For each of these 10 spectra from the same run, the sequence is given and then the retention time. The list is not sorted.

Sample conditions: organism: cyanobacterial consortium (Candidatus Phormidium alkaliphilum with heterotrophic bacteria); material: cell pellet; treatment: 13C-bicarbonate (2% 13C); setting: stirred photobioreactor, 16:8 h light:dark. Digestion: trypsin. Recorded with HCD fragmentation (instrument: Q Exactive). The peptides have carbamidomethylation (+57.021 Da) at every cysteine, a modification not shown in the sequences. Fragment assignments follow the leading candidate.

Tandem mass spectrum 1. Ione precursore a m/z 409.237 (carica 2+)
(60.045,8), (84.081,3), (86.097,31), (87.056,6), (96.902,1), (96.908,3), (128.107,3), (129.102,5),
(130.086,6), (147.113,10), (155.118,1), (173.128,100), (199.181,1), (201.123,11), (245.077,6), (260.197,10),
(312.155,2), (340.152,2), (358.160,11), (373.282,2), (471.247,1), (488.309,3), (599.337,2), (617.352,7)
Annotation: y1+ +K at 147.113 | y2+ +I at 260.197 | y3+ +I at 373.282 | y4+ +D at 488.309 | y5+ +E at 617.352 | b2+ +SL at 201.123 | y1-H2O+ at 129.102 | y1-NH3+ at 130.086 | y5-H2O+ at 599.337 | b3-H2O+ at 312.155 | a1+ at 60.045 | a2+ at 173.128 | int. ED at 245.077 | int. LED-H2O at 340.152 | int. LED at 358.160 | int. LEDI at 471.247 | immonium K-NH3 at 84.081 | immonium L/I at 86.097
Putative peptide: SLEDIIK
Conf.: confident
Other candidates: none found
Eluted at 111.6 min

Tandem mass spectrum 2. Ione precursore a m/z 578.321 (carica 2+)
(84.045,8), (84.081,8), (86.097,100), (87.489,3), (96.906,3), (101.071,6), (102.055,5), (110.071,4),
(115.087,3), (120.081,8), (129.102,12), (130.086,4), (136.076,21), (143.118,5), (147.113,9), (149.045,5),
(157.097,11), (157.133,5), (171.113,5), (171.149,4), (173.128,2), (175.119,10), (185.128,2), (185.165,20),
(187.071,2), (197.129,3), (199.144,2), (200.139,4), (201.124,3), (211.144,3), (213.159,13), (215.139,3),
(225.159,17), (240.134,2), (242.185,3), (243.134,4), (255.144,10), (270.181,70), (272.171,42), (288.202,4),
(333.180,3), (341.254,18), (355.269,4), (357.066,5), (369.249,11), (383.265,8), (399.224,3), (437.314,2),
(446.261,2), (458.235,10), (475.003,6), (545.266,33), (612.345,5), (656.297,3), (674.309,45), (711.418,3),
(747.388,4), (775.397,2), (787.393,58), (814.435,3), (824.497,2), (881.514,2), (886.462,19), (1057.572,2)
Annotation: y1+ +R at 175.119 | y2+ +P at 272.171 | y4+ +GE at 458.235 | y5+ +S at 545.266 | y6+ +E at 674.309 | y7+ +L at 787.393 | y8+ +V at 886.462 | b2+ +VG at 157.097 | b3+ +L at 270.181 | b4+ +V at 369.249 | y2-NH3+ at 255.144 | y6-H2O+ at 656.297 | a2+ at 129.102 | a3+ at 242.185 | a4+ at 341.254 | int. GL-CO at 143.118 | int. GL at 171.113 | int. LV-CO at 185.165 | int. GE at 187.071 | int. LV at 213.159 | int. LE-CO at 215.139 | int. LE at 243.134 | int. GLVL at 383.265 | immonium E-H2O at 84.045 | immonium L/I at 86.097 | immonium E at 102.055
Putative peptide: VGLVLESGEPR
Conf.: confident
Other candidates: none found
Eluted at 103.0 min

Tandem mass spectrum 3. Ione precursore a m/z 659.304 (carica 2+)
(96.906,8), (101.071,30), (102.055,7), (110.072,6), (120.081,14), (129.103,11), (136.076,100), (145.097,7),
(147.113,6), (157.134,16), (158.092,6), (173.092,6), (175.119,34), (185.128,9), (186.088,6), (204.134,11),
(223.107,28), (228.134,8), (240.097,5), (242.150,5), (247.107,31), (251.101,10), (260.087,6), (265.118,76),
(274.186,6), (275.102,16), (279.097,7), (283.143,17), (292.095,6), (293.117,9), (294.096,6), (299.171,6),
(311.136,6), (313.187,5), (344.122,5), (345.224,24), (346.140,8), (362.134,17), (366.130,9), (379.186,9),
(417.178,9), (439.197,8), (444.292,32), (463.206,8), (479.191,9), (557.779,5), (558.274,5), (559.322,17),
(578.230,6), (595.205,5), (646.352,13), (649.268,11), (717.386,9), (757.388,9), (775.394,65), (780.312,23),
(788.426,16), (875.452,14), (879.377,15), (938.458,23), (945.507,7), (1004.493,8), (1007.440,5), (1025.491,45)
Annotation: y1+ +R at 175.119 | y2+ +V at 274.186 | y3+ +A at 345.224 | y4+ +V at 444.292 | y5+ +D at 559.322 | y7+ +DT at 775.394 | y8+ +Y at 938.458 | y9+ +S at 1025.491 | b2+ +EY at 293.117 | y1-NH3+ at 158.092 | y7-H2O+ at 757.388 | b2-H2O+ at 275.102 | b3-H2O+ at 362.134 | a1+ at 102.055 | a2+ at 265.118 | int. YS-CO at 223.107 | int. YS at 251.101 | int. YD at 279.097 | int. SYD at 366.130 | immonium Y at 136.076
Putative peptide: EYSYDTDVAVR
Conf.: confident
Other candidates: none found
Eluted at 90.6 min

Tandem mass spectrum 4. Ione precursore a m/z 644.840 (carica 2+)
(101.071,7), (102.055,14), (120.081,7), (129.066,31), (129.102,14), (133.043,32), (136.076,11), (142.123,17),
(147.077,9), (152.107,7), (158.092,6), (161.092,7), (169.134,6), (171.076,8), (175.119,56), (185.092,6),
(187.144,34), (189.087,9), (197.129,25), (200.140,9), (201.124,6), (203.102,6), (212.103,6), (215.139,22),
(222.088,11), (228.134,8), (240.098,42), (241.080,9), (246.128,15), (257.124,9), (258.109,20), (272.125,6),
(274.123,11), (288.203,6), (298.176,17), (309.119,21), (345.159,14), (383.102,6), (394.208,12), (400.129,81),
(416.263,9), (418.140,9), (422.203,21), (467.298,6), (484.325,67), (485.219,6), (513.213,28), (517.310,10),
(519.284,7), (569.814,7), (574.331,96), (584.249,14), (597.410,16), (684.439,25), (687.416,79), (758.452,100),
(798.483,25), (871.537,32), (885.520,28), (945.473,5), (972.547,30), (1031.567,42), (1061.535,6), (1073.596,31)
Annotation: y1+ +R at 175.119 | y2+ +L at 288.203 | y3+ +Q at 416.263 | y4+ +T at 517.310 | y5+ +G at 574.331 | y6+ +L at 687.416 | y7+ +A at 758.452 | y8+ +L at 871.537 | y9+ +C at 1031.567 | b2+ +EQ at 258.109 | b3+ +C at 418.140 | y1-NH3+ at 158.092 | b2-H2O+ at 240.098 | b2-NH3+ at 241.080 | b3-H2O+ at 400.129 | b4-H2O+ at 513.213 | b5-H2O+ at 584.249 | a1+ at 102.055 | int. CL-CO at 246.128 | int. CL at 274.123 | int. CLA at 345.159 | immonium Q at 101.071 | immonium C(cam) at 133.043
Putative peptide: EQCLALGTQLR
Conf.: confident
Other candidates: none found
Eluted at 106.9 min

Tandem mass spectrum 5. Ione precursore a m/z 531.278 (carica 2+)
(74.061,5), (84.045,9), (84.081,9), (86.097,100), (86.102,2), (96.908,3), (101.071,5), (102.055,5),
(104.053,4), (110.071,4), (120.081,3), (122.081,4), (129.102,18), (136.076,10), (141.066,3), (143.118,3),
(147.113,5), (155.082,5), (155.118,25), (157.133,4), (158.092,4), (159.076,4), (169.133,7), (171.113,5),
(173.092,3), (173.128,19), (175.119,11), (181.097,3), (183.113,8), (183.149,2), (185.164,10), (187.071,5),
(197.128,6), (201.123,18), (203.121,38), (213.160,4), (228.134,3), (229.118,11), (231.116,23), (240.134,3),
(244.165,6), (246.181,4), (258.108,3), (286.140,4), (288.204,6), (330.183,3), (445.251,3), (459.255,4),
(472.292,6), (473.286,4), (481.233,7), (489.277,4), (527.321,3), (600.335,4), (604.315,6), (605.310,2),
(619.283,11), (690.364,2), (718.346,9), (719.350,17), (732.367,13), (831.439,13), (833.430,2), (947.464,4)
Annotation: y1+ +K at 147.113 | y2+ +P at 244.165 | y4+ +TN at 459.255 | y5+ +C at 619.283 | y6+ +I at 732.367 | y7+ +V at 831.439 | b2+ +VM at 231.116 | b3+ +V at 330.183 | y1-H2O+ at 129.102 | a2+ at 203.121 | int. VI-CO at 185.164 | int. VI at 213.160 | immonium T at 74.061 | immonium K-NH3 at 84.081 | immonium L/I at 86.097 | immonium M at 104.053
Putative peptide: VMVICTNPK
Conf.: confident
Other candidates: none found
Eluted at 78.5 min

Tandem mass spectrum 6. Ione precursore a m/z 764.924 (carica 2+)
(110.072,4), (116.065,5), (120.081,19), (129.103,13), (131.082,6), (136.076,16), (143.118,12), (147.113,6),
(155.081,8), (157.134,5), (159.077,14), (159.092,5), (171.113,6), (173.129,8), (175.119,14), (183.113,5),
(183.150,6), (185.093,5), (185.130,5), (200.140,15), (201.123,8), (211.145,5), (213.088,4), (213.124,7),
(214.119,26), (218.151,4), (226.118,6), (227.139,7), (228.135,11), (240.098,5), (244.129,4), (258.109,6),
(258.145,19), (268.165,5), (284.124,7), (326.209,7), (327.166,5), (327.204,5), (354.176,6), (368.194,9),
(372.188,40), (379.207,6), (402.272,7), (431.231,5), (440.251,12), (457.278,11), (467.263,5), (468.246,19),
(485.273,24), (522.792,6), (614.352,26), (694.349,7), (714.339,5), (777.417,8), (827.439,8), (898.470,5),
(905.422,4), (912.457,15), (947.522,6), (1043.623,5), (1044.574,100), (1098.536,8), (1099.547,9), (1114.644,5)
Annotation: y1+ +K at 147.113 | y2+ +A at 218.151 | y4+ +AL at 402.272 | y6+ +PD at 614.352 | y7+ +Y at 777.417 | y9+ +GL at 947.522 | y10+ +P at 1044.574 | y10++ at 522.792 | b2+ +SA at 159.077 | b3+ +V at 258.145 | b4+ +N at 372.188 | b5+ +I at 485.273 | y1-H2O+ at 129.103 | y2-H2O+ at 200.140 | y2-NH3+ at 201.123 | b4-H2O+ at 354.176 | b5-H2O+ at 467.263 | b5-NH3+ at 468.246 | b9-NH3+ at 898.470 | a2+ at 131.082 | a5+ at 457.278 | int. AV-CO at 143.118 | int. PG at 155.081 | int. AL-CO at 157.134 | int. AV at 171.113 | int. IP-CO at 183.150 | int. PD-CO at 185.093 | int. AL at 185.130 | int. IP at 211.145 | int. PD at 213.088 | int. VN at 214.119 | int. NI at 228.135 | int. IPG at 268.165 | int. PDA at 284.124 | int. VNI at 327.204 | int. PGLY at 431.231 | immonium Y at 136.076
Putative peptide: SAVNIPGLYPDALAK
Conf.: confident
Other candidates: none found
Eluted at 159.8 min

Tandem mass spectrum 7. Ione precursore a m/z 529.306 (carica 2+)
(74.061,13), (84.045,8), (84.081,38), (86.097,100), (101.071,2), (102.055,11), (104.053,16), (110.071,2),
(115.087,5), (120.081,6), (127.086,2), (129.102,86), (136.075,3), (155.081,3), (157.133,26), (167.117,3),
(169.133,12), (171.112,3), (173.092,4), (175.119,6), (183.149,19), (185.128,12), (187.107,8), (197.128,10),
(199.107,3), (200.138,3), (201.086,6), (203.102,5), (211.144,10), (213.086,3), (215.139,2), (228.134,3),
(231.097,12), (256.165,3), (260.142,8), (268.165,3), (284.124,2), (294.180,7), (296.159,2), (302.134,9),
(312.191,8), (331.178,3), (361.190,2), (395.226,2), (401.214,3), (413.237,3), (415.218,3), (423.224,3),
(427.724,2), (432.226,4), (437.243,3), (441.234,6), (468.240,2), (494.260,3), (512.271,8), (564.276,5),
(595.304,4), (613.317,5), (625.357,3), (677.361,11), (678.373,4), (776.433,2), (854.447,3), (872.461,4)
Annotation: y1+ +R at 175.119 | y3+ +PE at 401.214 | y4+ +Y at 564.276 | y5+ +I at 677.361 | y6+ +V at 776.433 | y7++ +P at 437.243 | b2+ +AL at 185.128 | b2-H2O+ at 167.117 | a2+ at 157.133 | immonium E-H2O at 84.045 | immonium L/I at 86.097 | immonium E at 102.055 | immonium Y at 136.075
Putative peptide: ALPVIYPER
Conf.: confident
Other candidates: none found
Eluted at 117.4 min

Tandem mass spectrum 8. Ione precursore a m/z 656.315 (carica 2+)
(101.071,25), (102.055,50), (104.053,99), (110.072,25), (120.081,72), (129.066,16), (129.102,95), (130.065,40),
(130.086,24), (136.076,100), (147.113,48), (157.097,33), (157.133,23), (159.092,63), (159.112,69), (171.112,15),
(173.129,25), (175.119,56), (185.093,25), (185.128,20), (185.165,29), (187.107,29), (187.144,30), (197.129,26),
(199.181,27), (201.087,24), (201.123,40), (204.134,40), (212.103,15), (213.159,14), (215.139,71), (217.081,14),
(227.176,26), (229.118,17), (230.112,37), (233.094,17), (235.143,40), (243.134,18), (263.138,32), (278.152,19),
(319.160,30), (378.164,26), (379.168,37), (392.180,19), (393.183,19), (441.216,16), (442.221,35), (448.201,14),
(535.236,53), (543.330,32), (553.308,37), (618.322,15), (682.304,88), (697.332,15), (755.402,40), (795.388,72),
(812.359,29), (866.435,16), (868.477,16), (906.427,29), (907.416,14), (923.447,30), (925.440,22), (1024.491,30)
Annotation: y1+ +K at 147.113 | y2+ +G at 204.134 | y3+ +D at 319.160 | y4+ +E at 448.201 | y5+ +S at 535.236 | y6+ +F at 682.304 | y7+ +I at 795.388 | y8+ +Q at 923.447 | y9+ +T at 1024.491 | b2+ +VG at 157.097 | y1-NH3+ at 130.086 | y2-NH3+ at 187.107 | y8-NH3+ at 906.427 | a2+ at 129.102 | immonium Q at 101.071 | immonium E at 102.055 | immonium M at 104.053 | immonium F at 120.081
Putative peptide: VGMTQIFSEDGK
Conf.: confident
Other candidates: none found
Eluted at 120.4 min

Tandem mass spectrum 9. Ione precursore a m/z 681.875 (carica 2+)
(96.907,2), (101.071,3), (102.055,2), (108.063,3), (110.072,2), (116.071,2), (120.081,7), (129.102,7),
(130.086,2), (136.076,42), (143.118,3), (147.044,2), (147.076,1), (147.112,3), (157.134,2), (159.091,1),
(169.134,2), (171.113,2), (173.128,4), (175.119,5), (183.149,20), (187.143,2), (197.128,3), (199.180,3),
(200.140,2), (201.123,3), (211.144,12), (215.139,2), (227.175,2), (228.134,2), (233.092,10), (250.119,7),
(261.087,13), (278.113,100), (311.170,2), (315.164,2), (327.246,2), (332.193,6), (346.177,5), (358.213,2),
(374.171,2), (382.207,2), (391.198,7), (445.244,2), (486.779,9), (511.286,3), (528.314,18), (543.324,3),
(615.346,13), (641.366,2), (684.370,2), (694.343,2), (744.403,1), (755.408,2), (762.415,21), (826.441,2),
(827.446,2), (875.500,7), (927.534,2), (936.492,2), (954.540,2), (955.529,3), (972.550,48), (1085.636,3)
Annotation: y1+ +K at 147.112 | y3+ +NA at 332.193 | y5+ +PV at 528.314 | y6+ +S at 615.346 | y7+ +F at 762.415 | y8+ +I at 875.500 | y9+ +P at 972.550 | y9++ at 486.779 | y10+ +L at 1085.636 | y10++ at 543.324 | b2+ +YN at 278.113 | b3+ +L at 391.198 | y1-H2O+ at 129.102 | y1-NH3+ at 130.086 | y2-H2O+ at 200.140 | y2-NH3+ at 201.123 | y3-NH3+ at 315.164 | y5-NH3+ at 511.286 | y7-H2O+ at 744.403 | y9-H2O+ at 954.540 | y9-NH3+ at 955.529 | b2-NH3+ at 261.087 | b3-NH3+ at 374.171 | a2+ at 250.119 | int. PV-CO at 169.134 | int. LP-CO at 183.149 | int. PV at 197.128 | int. LP at 211.144 | int. NL at 228.134 | int. PVN at 311.170 | int. PIF at 358.213 | int. PVNA at 382.207 | int. PIFS at 445.244 | int. PIFSPV at 641.366 | immonium F at 120.081 | immonium Y at 136.076
Putative peptide: YNLPIFSPVNAK
Conf.: confident
Other candidates: none found
Eluted at 155.3 min

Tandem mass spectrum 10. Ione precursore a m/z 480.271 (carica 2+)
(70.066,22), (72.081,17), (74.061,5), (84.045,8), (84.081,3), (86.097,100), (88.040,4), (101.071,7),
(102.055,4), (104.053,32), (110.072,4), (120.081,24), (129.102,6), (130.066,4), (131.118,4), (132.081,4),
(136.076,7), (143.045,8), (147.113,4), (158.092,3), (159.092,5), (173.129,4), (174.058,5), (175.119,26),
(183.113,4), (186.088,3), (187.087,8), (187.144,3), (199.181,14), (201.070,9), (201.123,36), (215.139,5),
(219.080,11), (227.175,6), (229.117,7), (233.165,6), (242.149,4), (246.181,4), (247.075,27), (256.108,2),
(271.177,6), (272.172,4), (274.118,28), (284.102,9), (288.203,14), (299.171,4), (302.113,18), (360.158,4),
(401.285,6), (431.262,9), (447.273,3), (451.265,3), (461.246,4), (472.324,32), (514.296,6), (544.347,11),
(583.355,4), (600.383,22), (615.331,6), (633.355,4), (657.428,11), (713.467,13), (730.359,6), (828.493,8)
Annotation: y1+ +R at 175.119 | y2+ +I at 288.203 | y3+ +L at 401.285 | y4+ +A at 472.324 | y5+ +Q at 600.383 | y6+ +L at 713.467 | y7+ +D at 828.493 | b2+ +MD at 247.075 | b3+ +L at 360.158 | y1-NH3+ at 158.092 | y2-NH3+ at 271.177 | y5-NH3+ at 583.355 | a2+ at 219.080 | int. LI-CO at 199.181 | int. DL-CO at 201.123 | int. LI at 227.175 | int. DL at 229.117 | int. LQ at 242.149 | immonium Q-NH3 at 84.045 | immonium L/I at 86.097 | immonium D at 88.040 | immonium Q at 101.071 | immonium M at 104.053
Putative peptide: MDLQALIR
Conf.: confident
Other candidates: none found
Eluted at 144.8 min